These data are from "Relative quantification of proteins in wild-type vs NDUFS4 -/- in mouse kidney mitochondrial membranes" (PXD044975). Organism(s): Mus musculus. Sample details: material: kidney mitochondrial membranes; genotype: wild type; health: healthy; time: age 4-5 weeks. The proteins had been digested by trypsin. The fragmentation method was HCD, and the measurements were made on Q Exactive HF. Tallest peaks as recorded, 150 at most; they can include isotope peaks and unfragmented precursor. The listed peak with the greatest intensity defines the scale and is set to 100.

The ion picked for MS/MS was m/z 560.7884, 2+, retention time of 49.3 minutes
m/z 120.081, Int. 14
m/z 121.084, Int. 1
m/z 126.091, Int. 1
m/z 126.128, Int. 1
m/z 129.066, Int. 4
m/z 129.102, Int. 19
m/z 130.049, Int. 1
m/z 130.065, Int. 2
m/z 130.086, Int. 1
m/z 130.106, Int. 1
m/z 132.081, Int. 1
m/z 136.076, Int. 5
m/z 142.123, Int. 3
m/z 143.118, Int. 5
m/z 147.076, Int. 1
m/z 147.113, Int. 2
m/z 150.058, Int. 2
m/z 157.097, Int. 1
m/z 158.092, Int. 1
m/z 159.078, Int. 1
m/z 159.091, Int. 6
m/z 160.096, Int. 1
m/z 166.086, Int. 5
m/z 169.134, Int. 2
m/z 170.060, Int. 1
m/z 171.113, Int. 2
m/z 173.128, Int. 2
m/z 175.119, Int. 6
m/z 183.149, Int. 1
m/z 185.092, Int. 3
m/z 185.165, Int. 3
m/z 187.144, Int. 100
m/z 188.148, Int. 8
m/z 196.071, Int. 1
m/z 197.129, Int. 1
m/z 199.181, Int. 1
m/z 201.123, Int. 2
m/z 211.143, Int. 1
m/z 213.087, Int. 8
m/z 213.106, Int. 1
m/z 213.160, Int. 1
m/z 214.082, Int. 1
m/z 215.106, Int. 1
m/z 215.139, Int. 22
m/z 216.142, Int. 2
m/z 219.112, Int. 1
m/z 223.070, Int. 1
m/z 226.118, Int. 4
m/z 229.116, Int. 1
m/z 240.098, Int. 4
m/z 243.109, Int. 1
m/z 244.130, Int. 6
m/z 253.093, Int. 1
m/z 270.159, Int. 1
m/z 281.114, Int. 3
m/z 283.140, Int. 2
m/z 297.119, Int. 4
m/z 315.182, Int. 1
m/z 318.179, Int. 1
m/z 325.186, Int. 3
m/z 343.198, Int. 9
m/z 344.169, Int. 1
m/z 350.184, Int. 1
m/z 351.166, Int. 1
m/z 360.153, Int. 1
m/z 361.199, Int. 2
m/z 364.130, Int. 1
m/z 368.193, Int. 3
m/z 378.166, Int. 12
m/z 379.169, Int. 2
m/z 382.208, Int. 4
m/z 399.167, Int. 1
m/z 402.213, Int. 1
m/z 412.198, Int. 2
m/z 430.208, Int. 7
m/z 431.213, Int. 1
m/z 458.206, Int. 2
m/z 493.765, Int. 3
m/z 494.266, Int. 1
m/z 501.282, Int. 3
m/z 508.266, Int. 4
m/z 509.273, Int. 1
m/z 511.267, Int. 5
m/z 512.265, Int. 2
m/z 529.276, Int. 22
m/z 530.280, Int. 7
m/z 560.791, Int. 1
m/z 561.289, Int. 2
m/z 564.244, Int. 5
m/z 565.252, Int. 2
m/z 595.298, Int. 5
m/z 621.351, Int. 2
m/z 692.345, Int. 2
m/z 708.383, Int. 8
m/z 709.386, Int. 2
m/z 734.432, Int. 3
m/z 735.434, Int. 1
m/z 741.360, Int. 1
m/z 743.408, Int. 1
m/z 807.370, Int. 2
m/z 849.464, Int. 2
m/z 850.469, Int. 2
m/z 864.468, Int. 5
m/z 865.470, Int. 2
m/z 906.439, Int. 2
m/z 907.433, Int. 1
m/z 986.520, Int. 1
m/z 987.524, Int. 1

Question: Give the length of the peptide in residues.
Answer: The peptide has 9 residues.

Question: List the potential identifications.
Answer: TLVDKWPDF, very high

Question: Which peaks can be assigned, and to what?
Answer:
* 187.144 = a2
* 529.276 = internal-VDKW
* 215.139 = b2
* 120.081 = immonium F
* 378.166 = y3
* 343.198 = internal-VDK
* 188.148 = a2 iso1
* 213.087 = internal-PD
* 430.208 = internal-DKW
* 530.280 = internal-VDKW iso1
* 244.130 = internal-DK
* 159.091 = immonium W
* 564.244 = y4
* 166.086 = y1
* 185.165 = internal-LV-CO
* 281.114 = y2
* 185.092 = internal-PD-CO
* 807.370 = y6
* 216.142 = b2 iso1
* 379.169 = y3 iso1
* 565.252 = y4 iso1
* 692.345 = y5
* 906.439 = y7
* 121.084 = immonium F iso1
* 197.129 = b2-H2O
* 399.167 = internal-WPD
* 431.213 = internal-DKW iso1
* 213.160 = internal-LV
* 560.791 = prec++
* 270.159 = b5-H2O++
* 743.408 = b6
* 160.096 = immonium W iso1
* 315.182 = internal-KW
* 360.153 = y3-H2O